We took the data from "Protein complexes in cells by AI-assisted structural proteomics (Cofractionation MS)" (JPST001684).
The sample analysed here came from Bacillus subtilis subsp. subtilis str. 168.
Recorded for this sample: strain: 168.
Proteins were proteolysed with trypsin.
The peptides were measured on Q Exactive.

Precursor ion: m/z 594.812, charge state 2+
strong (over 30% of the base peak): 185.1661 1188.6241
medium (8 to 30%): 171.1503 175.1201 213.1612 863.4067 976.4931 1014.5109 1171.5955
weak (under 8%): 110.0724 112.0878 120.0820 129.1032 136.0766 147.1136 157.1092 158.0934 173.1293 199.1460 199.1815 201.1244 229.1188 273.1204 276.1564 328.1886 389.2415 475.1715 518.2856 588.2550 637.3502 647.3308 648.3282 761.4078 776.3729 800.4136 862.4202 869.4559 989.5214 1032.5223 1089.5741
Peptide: RYGFIYVDR
Reliability: 0.99
Lower-ranked matches: n/a
Chemical formula: C56H81N15O14
Monoisotopic mass: 1187.6087 Da
Share of listed intensity explained: 46%
Backbone bonds with an ion: 5 of 8
Protein: Aryl-phospho-beta-D-glucosidase BglH (bglH, P40740)
Residues whose order the peaks leave open: G3-I5, V7-D8
Peak labels: parent = 1188.62, y(1) = 175.12, b(8) = 1014.51, y(8) = 1032.52, imm(Y) = 136.08, y(2)-17 = 273.12, y(1)-18 = 157.11, b(5) = 637.35, y(7) = 869.46, imm(R-17) = 112.09, b(6) = 800.41, imm(F) = 120.08, y(1)-17 = 158.09